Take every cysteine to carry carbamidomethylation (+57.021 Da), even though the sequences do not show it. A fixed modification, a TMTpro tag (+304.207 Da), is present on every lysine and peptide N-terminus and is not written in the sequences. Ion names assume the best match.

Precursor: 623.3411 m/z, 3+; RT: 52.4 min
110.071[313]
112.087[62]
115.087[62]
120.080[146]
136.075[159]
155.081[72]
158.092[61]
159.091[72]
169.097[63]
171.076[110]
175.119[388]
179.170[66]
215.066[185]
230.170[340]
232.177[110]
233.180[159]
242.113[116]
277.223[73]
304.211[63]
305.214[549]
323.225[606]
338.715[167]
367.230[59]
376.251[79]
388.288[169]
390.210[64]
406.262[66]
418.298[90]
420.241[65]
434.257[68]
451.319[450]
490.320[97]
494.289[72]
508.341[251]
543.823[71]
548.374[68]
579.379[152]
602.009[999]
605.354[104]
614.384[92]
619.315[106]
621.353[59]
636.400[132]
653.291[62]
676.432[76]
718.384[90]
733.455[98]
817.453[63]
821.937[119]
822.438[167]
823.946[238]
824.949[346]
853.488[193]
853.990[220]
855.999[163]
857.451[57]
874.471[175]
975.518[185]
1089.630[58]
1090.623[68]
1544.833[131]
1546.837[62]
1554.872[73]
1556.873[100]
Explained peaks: 175.12 -> y1 +R, 390.21 -> y4 +GAS, 619.32 -> y6 +TQ, 718.38 -> y7 +V, 817.45 -> y8 +V, 874.47 -> y9 +G, 975.52 -> y10 +T, 158.09 -> y1-NH3, 857.45 -> y9-NH3, 602.01 -> precursor-CH4SO 3+, 112.09 -> imm R-NH3, 159.09 -> imm W, 305.21 -> tag ion
First choice: RM[Oxidation]WVTGVVTQGASR (confidence 90%)
Elemental formula: C74[13C]7H135N23[15N]2O23S
Mass error: -2.4 ppm
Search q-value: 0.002
Source protein: Lactadherin (MFGE8, Q08431)
Residues whose order the peaks leave open: R1-V4, T9-Q10, G11-S13

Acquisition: Organism: Homo sapiens. The protease used was trypsin. Which instrument and fragmentation? Orbitrap Exploris 480 and HCD.